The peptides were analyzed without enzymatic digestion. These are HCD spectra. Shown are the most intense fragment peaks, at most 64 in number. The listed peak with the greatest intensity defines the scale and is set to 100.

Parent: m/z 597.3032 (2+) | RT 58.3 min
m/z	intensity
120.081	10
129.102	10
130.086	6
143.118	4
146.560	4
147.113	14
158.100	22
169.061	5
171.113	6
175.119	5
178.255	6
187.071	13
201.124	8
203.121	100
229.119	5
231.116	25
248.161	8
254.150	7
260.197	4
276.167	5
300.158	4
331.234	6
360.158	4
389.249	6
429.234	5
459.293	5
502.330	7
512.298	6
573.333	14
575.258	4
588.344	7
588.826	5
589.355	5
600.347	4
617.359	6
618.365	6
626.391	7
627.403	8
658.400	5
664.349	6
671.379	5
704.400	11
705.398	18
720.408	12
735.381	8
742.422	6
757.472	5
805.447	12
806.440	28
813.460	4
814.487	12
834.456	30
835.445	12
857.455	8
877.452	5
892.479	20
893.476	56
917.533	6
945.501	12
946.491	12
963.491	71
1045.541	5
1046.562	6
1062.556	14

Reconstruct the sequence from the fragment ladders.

Precursor (2+) at m/z 597.3032: neutral mass 1192.592 Da.

y ladder from the C-terminus, baseline water + proton = 19.018:
y1 147.113: +128.095 = K
y2 260.197: +113.084 = L/I
y3 331.234: +71.037 = A
y4 459.293: +128.059 = Q
y5 573.333: +114.040 = N
y6 720.408: +147.075 = F
y7 834.456: +114.048 = N
y8 963.491: +129.035 = E
y9 1062.556: +99.065 = V
The gap from the last y ion to the whole peptide (MH+) is 131.04, which corresponds to M

From a start of one proton (1.007), the b ions read from the N-terminal end:
b2 231.116: +230.109 = a gap consistent with E + T, or M + V
b3 360.158: +129.042 = E

The peptide in the match is MVENFNQALK, at 1192.591 Da by calculation. The mass differences alone cannot distinguish L from I.

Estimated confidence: high
Marked peaks:
m/z 147.113: y1
m/z 260.197: y2
m/z 331.234: y3
m/z 459.293: y4
m/z 573.333: y5
m/z 720.408: y6
m/z 834.456: y7
m/z 963.491: y8
m/z 1062.556: y9
m/z 231.116: b2
m/z 360.158: b3
m/z 129.102: y1-H2O
m/z 130.086: y1-NH3
m/z 1045.541: y9-NH3
m/z 203.121: a2
m/z 201.124: int VE-CO
m/z 229.119: int VE
m/z 120.081: imm(F)
Another precursor seems to contribute: EGISTSDIITR (2+), giving y1 175.119, b2 187.071, y2 276.167, b3 300.158, y3 389.249, y5 617.359, y7 805.447, y8 892.479